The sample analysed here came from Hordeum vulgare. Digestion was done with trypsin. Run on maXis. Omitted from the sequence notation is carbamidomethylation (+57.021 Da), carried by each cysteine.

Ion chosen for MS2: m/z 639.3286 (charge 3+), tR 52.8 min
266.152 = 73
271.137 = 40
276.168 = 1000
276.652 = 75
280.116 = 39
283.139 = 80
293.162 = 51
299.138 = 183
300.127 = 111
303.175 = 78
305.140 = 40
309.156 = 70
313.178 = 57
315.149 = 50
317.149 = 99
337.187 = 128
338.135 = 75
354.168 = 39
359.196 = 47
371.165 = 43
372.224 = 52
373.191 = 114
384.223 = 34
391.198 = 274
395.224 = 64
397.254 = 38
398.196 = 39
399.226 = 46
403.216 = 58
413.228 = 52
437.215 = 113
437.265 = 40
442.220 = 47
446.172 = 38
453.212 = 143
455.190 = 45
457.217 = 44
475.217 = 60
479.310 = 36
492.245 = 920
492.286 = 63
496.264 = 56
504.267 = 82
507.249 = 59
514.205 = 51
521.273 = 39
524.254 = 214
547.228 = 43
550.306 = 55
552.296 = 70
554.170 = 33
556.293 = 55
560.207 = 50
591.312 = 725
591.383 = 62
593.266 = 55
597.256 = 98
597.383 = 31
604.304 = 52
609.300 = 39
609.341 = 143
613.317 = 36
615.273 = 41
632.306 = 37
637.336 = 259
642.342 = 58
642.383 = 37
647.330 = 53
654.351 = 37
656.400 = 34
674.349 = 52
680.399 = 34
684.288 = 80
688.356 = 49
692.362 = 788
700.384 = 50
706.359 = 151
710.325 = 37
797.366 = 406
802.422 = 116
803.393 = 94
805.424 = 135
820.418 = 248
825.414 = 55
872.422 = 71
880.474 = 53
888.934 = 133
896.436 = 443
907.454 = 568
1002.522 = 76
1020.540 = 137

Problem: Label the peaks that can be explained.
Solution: 276.168 (y2); 299.138 (SQT-H2O internal); 317.149 (SQT internal); 373.191 (LCV internal); 391.198 (y3); 437.215 (LHDA internal); 453.212 (b4); 475.217 (y4-NH3); 492.245 (y4); 496.264 (b9-H2O++); 524.254 (b5); 591.312 (y5); 609.341 (a6); 637.336 (b6); 674.349 (y6-H2O); 688.356 (y12-NH3++); 692.362 (y6); 797.366 (b7); 803.393 (y7-NH3); 820.418 (y7); 896.436 (b8); 907.454 (y8); 1002.522 (y9-H2O); 1020.540 (y9)

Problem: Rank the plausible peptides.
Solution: SLHDALCVLSQTVTDTR, secure, 99%